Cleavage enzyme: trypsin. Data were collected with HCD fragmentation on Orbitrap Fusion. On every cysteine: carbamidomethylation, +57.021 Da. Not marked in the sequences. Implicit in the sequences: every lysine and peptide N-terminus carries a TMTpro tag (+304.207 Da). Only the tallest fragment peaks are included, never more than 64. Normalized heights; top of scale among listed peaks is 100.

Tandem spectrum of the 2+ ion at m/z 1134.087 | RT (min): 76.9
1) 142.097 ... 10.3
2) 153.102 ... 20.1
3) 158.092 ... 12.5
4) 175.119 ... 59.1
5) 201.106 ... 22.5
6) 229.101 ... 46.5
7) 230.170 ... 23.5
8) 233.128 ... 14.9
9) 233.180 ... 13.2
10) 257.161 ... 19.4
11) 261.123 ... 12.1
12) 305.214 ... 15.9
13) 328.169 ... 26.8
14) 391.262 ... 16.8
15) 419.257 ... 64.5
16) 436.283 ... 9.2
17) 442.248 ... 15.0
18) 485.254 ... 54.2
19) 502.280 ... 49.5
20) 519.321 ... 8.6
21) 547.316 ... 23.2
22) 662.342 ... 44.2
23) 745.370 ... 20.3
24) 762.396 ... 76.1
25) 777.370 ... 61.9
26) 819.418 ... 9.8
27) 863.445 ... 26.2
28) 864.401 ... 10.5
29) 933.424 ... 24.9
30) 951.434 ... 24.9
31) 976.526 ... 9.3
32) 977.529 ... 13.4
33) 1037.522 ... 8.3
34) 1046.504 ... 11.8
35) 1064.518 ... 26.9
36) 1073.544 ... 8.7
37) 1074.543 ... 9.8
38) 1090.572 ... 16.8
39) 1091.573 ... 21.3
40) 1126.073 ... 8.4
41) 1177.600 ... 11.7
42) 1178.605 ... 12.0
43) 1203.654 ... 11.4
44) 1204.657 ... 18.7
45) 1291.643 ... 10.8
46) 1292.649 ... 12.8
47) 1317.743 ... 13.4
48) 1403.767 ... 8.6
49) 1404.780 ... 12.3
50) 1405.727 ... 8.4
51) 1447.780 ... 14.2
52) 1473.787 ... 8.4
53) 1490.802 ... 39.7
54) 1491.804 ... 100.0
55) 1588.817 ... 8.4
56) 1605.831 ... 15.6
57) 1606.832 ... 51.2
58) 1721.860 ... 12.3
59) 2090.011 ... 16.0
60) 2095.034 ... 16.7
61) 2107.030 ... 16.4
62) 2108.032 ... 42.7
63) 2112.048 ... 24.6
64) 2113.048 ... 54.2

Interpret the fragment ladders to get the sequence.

In neutral form, the 2+ precursor at m/z 1134.087 has a mass of 2266.159 Da.

y-ion ladder, read starting at the C-terminus, from H2O plus a proton (19.018):
y1 175.119: +156.101 = R
y(n) 502.280: +327.161 = residues not identified by this step
y(n) 762.396: +260.116 = a gap that could be L/I + M(+15.99), or P + Y
y(n) 863.445: +101.049 = T
y(n) 976.526: +113.081 = L/I
y(n) 1090.572: +114.046 = N
y(n) 1203.654: +113.082 = L/I
y(n) 1403.767: +200.113 = a gap that could be L/I + S, or T + V
y(n) 1490.802: +87.035 = S
y(n) 1605.831: +115.029 = D
Delta (MH+ - last y): 661.34 = residues not identified by this step

Series: b; read from: N-terminus; start: a proton (1.007):
b1 419.257: +418.250 = N with the terminal +304.21
b2 547.316: +128.059 = Q
b3 662.342: +115.026 = D
b4 777.370: +115.028 = D
b5 864.401: +87.031 = S
b6 951.434: +87.033 = S
b7 1064.518: +113.084 = L/I
b8 1177.600: +113.082 = L/I
b9 1291.643: +114.043 = N

Reading, N- to C-terminus: NQDDSSLLNLT[260.116][327.161]R (unresolved stretches are given as masses). Any L could be I.

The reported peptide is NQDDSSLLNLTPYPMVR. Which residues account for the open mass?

Gap 260.116 -> PY (260.116)
Gap 327.161 -> PMV (327.162)
Calculated mass 2266.159 Da; observed 2266.159 Da.

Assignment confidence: 99%
Fragment annotation:
y1-NH3 158.092
y1 175.119
internal PM-CO 201.106
internal PM 229.101
internal PY-CO 233.128
y2-NH3 257.161
internal PY 261.123
cleaved tag 305.214
internal PMV 328.169
a1 391.262
b1 419.257
y4-NH3 485.254
y4 502.280
a2 519.321
b2 547.316
b3 662.342
y6-NH3 745.370
y6 762.396
b4 777.370
y7 863.445
b5 864.401
b6-H2O 933.424
b6 951.434
y8 976.526
b7-H2O 1046.504
b7 1064.518
y9-NH3 1073.544
y9-NH3 isotope 1074.543
y9 1090.572
y9 isotope 1091.573
b8 1177.600
b8 isotope 1178.605
y10 1203.654
b9 1291.643
b9 isotope 1292.649
y12 1403.767
y12 isotope 1404.780
y13-NH3 1473.787
y13 1490.802
y14-NH3 1588.817
y14 1605.831